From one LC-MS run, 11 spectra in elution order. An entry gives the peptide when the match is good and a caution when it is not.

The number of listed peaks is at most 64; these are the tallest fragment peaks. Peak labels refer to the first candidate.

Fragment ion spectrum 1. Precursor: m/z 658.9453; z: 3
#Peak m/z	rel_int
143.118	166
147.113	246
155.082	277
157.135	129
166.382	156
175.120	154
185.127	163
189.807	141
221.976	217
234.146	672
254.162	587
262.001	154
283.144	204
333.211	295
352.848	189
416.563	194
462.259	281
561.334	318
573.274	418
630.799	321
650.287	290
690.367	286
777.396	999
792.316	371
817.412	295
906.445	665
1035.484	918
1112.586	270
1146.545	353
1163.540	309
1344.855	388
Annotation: no assignments
Best candidate: unknown

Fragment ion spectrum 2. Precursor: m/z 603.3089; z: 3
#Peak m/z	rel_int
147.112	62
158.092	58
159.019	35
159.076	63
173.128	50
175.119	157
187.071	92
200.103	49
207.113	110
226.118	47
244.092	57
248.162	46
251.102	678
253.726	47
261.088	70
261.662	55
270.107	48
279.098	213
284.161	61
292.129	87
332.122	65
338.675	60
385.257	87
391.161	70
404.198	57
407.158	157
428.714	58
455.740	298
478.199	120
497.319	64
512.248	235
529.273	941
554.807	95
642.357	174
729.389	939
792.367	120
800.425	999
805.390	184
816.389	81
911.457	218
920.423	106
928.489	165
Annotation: no assignments
Best candidate: unknown
A peptide near this m/z would explain some peaks: DYQASLPQER, 2+, precursor 603.79. Ions: y1 175.119, b2 279.098, b3 407.158, y4 529.273, y5 642.357, y6 729.389, y7 800.425, y8 928.489

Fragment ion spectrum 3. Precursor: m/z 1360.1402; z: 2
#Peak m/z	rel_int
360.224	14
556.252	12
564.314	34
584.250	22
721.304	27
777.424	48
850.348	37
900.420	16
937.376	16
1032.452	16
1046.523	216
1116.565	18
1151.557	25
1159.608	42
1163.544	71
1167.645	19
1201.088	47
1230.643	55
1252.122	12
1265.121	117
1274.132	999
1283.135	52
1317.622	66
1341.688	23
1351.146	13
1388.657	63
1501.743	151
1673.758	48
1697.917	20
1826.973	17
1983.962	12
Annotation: no assignments
Best candidate: unknown

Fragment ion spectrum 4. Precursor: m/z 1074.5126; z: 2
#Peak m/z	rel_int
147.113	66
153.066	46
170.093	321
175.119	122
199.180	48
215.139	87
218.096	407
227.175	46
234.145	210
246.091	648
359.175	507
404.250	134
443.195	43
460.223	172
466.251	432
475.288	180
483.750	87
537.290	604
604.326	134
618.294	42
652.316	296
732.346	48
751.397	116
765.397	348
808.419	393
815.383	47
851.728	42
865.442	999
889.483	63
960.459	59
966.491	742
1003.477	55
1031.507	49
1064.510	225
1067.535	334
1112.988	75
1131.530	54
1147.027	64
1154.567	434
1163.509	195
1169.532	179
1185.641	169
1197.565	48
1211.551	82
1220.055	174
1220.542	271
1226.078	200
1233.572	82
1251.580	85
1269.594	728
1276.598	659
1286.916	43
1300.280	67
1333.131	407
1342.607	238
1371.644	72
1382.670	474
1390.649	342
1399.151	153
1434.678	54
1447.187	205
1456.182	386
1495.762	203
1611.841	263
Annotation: no assignments
Best candidate: unidentified

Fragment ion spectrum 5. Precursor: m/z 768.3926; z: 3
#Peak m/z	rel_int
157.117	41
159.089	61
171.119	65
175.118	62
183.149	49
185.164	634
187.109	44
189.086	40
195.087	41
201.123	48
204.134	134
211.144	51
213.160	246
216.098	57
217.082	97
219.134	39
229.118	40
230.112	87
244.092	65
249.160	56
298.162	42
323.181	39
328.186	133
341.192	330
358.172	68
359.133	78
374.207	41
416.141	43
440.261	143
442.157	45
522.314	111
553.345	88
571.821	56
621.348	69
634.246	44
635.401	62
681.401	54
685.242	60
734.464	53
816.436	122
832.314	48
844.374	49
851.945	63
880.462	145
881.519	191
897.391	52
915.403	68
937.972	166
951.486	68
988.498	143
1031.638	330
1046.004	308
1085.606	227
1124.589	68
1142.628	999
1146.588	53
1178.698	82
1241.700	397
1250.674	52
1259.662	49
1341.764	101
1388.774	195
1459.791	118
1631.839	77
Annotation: no assignments
Best candidate: unidentified
A peptide near this m/z would explain some peaks: LVDTNGAGDAFVGGFLSQLVHGK, 3+, precursor 768.07. Ions: y2 204.134, b2 213.160, b3 328.186, y3 341.192, y4 440.261, y5 553.345, y6 681.401, y8 881.519, y10 1085.606, y11 1142.628, y12 1241.700, y13 1388.774

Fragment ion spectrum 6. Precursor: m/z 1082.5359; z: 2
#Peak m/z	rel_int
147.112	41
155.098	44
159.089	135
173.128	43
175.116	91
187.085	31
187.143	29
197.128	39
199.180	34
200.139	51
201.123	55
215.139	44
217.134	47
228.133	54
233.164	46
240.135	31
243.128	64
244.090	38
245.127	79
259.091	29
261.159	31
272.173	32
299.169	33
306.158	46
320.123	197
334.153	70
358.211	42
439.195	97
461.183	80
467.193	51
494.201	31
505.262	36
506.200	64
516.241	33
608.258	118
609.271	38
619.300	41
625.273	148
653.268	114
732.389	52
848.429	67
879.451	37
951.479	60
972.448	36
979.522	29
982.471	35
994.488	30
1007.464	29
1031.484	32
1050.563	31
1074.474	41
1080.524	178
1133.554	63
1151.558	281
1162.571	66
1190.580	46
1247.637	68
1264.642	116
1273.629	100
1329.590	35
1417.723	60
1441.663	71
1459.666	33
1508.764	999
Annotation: no assignments
Best candidate: unidentified

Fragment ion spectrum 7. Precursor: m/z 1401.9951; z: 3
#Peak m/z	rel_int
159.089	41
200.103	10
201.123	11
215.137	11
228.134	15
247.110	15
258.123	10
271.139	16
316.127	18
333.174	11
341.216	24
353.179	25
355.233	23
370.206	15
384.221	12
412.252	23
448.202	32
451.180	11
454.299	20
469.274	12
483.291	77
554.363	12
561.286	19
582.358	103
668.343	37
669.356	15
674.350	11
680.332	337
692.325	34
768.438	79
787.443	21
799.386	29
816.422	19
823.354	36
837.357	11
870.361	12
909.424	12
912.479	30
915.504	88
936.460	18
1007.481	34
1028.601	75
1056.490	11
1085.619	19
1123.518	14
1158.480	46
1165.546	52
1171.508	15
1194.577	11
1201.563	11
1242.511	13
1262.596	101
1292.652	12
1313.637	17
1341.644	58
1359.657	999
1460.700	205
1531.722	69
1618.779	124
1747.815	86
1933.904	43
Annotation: no assignments
Best candidate: unknown
A peptide near this m/z would explain some peaks: LVQAAVWFLGENANYAASEYAWESATPPGTALMMLDADK, 3+, precursor 1401.33. Ions: y3 333.174, b3 341.216, y4 448.202, b5 483.291, y5 561.286, b6 582.358, y6 692.325, b7 768.438, b8 915.504, b10 1085.619, y13 1359.657, y16 1618.779, y17 1747.815, y18 1933.904

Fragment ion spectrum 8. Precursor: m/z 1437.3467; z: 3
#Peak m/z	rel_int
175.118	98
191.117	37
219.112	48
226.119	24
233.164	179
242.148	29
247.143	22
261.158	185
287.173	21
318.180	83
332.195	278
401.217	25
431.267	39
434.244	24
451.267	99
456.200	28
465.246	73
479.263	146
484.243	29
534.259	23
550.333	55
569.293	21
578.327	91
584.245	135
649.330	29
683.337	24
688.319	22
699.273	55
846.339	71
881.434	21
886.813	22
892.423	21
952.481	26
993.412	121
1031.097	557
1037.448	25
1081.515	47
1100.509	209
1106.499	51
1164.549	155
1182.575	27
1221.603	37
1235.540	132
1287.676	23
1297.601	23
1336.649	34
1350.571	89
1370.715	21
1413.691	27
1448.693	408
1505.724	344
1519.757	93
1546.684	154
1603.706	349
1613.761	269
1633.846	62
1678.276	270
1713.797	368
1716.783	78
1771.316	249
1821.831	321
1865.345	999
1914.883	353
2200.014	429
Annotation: no assignments
Best candidate: not identified

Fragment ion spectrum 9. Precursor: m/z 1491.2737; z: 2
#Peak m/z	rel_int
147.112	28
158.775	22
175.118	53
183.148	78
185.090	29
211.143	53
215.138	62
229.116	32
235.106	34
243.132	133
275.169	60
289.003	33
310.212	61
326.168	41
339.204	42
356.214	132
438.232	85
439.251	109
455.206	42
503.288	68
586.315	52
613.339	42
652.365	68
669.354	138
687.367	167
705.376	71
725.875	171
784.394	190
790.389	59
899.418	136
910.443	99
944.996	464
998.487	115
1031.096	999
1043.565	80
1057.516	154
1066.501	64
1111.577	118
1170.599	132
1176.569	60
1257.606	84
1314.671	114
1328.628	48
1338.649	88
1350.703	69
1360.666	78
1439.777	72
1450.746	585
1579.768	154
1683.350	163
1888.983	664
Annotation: no assignments
Best candidate: unassigned

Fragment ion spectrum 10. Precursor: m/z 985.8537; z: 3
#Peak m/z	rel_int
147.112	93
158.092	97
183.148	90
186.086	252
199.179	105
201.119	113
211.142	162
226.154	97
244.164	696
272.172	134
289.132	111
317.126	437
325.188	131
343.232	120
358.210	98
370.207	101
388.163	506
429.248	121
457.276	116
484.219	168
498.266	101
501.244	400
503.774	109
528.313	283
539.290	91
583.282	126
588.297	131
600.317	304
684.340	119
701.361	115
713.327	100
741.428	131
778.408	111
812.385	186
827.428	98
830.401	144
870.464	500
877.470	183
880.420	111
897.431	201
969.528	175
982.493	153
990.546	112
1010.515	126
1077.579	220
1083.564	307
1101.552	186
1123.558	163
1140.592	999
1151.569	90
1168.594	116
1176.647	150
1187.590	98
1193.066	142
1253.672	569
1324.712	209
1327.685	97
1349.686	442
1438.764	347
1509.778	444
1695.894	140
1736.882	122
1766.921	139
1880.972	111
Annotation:
272.172 → y2
778.408 → y6
877.470 → y7
990.546 → y8
1349.686 → y11
503.774 → b9^2
1077.579 → b10
539.290 → b10^2
1176.647 → b11
158.092 → y1-NH3
Best candidate: HPNIVQFLGAVTQSNPMMIVTEYLPR
Confidence: fairly high, 90%
Cleavages seen: 8 of 25
Residues whose order the peaks leave open: H1-G9, T12-N15, P16-M18, T21-L24, P25-R26

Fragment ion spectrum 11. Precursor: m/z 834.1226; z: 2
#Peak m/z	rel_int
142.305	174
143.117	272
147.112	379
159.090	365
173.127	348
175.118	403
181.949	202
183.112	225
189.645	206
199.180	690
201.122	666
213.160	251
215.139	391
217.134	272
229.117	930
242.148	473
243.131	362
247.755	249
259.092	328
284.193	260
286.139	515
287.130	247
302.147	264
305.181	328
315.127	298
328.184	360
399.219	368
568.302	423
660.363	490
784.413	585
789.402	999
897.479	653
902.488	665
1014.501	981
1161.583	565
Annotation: no assignments
Best candidate: no peptide assigned

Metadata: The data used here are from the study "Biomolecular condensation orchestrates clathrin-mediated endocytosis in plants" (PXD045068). Source species: Arabidopsis thaliana. PSB-D Arabidopsis cell suspension cultures expressing AtEH1-linker-TurboID; biotinylated proteins streptavidin-enriched and digested; LC-MS/MS on Q Exactive; Mascot search; enrichment scored against unrelated-bait TurboID datasets. Experimental condition: strain: PSB-D; material: cell suspension culture. Cleaved with trypsin. Data acquired on Q Exactive.